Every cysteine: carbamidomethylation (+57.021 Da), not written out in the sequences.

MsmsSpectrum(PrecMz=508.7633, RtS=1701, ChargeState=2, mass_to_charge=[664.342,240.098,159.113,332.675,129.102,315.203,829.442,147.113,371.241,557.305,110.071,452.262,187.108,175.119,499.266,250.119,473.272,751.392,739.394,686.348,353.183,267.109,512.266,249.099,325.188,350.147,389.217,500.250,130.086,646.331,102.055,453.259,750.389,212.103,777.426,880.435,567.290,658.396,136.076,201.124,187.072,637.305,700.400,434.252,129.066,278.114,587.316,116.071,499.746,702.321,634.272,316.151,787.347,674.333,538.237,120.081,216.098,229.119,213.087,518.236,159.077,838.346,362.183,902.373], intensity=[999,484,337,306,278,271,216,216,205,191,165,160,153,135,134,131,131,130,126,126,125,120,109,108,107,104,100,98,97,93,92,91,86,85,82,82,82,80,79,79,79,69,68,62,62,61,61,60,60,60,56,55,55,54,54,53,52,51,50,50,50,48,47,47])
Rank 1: [Gln->pyro-Glu]-QQLPDHPAK - 99%
Elemental formula: C45H69N13O14 | Precursor error: +3.3 ppm | Matched intensity: 51% | Cleavages seen: 6 of 8 | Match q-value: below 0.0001 | Protein: Nucleolar protein 1 (Nop2, G3GUM9) | Protein positions: 739-747 | Organism: Cricetulus griseus
Peaks accounted for: {"664.342": "y6", "240.098": "b2", "332.675": "y6(2+)", "129.102": "y1-18", "315.203": "y3", "147.113": "y1", "110.071": "immonium H", "452.262": "y4", "353.183": "b3", "325.188": "a3", "350.147": "PDH internal", "389.217": "y7(2+)", "500.250": "prec-17(2+)", "130.086": "y1-17", "646.331": "y6-18", "212.103": "a2", "777.426": "y7", "567.290": "y5", "201.124": "y2-17", "434.252": "y4-18", "702.321": "b6", "213.087": "PD internal", "518.236": "PDHPA internal"}

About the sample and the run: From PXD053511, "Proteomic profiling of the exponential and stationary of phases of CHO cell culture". Taxon: Cricetulus griseus. Conditions of this sample: strain: CHO-K1GS (non-antibody producing); material: cell pellet; medium: CD FortiCHO with 4 mM L-glutamine; treatment: cycloheximide before harvest; dose: 100 µg/ml for 5 min; time: 96 h (exponential phase). Digested with trypsin. Data were collected with HCD fragmentation on Orbitrap Eclipse.